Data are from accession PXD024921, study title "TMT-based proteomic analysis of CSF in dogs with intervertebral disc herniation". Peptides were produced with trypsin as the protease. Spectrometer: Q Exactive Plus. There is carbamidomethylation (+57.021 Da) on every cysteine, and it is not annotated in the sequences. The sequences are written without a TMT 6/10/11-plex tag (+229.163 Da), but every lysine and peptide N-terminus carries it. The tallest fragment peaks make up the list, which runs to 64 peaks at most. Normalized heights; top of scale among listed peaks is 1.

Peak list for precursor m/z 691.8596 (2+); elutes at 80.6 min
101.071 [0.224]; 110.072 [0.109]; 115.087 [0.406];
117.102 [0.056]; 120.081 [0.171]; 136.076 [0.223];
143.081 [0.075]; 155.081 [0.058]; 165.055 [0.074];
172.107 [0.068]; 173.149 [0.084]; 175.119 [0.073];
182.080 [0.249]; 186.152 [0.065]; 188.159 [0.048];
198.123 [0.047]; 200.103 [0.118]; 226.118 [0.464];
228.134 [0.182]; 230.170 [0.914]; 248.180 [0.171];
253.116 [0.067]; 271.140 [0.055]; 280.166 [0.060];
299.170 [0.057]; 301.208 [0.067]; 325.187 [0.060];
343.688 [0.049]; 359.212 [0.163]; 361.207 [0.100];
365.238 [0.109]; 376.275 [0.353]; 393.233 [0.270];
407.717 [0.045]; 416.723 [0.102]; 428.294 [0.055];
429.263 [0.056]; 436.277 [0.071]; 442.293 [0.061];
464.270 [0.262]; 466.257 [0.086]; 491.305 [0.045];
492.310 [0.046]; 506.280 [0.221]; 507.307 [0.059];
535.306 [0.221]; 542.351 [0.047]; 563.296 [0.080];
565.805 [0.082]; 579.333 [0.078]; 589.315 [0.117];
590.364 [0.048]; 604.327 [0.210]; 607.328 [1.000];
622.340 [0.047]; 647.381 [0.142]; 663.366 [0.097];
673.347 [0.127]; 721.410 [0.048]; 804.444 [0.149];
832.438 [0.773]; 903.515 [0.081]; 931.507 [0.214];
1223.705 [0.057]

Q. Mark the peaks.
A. 182.08 y1 +Y, 253.12 y2 +A, 359.21 b1 +E, 506.28 b2 +F, 607.33 b3 +T, 832.44 b5 +PQ, 931.51 b6 +V, 589.32 b3-H2O, 579.33 a3, 804.44 a5, 903.52 a6, 271.14 int. QAA, 299.17 int. VQA, 325.19 int. PQV, 101.07 Q immonium, 120.08 F immonium, 136.08 Y immonium, 230.17 tag ion

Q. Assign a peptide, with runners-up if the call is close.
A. EFTPQVQAAY
Confidence in the match: 0.99

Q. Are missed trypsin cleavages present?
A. Count: 0.